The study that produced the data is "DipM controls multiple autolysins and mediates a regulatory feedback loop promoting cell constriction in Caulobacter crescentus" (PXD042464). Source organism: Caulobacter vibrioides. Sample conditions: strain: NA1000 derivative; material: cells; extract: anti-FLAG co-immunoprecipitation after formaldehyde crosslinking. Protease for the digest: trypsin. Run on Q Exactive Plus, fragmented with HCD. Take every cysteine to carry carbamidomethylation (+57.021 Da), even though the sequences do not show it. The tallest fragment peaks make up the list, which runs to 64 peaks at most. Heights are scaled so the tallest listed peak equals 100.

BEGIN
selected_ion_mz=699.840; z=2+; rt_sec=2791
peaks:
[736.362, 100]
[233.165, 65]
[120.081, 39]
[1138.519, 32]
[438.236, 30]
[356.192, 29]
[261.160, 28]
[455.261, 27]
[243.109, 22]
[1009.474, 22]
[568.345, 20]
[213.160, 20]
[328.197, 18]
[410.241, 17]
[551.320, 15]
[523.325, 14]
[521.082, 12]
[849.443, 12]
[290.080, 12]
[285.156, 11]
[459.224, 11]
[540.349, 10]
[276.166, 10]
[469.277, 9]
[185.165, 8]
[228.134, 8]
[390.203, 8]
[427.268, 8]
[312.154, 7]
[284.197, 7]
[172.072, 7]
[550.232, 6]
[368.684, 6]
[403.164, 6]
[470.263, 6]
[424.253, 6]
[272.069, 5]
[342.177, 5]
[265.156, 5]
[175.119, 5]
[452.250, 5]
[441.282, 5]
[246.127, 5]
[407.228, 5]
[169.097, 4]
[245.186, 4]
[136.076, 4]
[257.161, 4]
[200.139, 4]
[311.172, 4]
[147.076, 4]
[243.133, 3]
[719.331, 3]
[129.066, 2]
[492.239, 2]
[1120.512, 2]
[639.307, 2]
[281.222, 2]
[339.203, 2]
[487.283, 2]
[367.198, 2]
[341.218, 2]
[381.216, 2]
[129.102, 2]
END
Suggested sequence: FIECIPFSETR
Confidence in the match: 99%
Could also be: nothing close
Modifications: only the fixed ones | Formula: C63H95N15O19S | Monoisotopic mass: 1397.6649 Da | Explained intensity: 48% | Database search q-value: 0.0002 | Organism: Caulobacter vibrioides | Stretches of unproven order: F1-I2, S8-E9
Fragment matches:
175.12,y1
276.17,y2
492.24,y4
639.31,y5
736.36,y6
368.68,y6^2
849.44,y7
1009.47,y8
1138.52,y9
261.16,b2
390.20,b3
550.23,b4
719.33,y6-NH3
1120.51,y9-H2O
233.17,a2
243.13,internal-IE
272.07,internal-EC-H2O
290.08,internal-EC
403.16,internal-IEC
120.08,imm F